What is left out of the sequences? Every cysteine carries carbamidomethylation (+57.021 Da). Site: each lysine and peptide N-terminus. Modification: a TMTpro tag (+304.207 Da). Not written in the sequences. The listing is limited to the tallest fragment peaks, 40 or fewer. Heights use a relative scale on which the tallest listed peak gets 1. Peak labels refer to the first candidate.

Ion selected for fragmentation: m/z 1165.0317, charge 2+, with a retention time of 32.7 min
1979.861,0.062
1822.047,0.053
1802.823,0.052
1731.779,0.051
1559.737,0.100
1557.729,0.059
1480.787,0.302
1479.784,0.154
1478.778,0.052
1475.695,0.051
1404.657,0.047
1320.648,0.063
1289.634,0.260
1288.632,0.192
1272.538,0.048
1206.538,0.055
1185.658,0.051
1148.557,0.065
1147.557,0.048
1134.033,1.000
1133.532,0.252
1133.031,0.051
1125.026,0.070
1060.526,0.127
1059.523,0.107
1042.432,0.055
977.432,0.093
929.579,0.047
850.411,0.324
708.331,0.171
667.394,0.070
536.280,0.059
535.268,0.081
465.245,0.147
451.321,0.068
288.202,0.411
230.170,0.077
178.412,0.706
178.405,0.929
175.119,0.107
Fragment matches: 175.119 y1 +R; 288.202 y2 +L; 1059.523 y9; 1288.632 y12 +AAS; 465.245 b1 +C; 536.280 b2 +A; 708.331 b4 +GD; 1557.729 y15-CH4SO; 977.432 b7-CH4SO; 1206.538 b10-CH4SO; 1133.031 precursor-CH4SO++; 1060.526 y9 M+1; 1289.634 y12 M+1
Assignment: CAGDM[+15.9949]ADAASPCSVVNDLR
Reliability: probable
Calculated mass: 2328.0469 Da
Explained intensity: 27%
Bonds covered: 7 of 18
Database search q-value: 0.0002
Protein: Thimet oligopeptidase (THOP1, P52888)
Position in protein: 7-25
Organism: Homo sapiens
Observed mass: 2328.049 Da
Termini: one end was not made by the enzyme
Order not fixed by the main ion series: G3-D4, M5-D7, A8-S10, P11-D17

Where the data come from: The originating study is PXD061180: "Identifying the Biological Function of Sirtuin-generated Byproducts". organism=Homo sapiens. The digestion used trypsin. Fragment spectra were generated by HCD and measured on Orbitrap Fusion Lumos.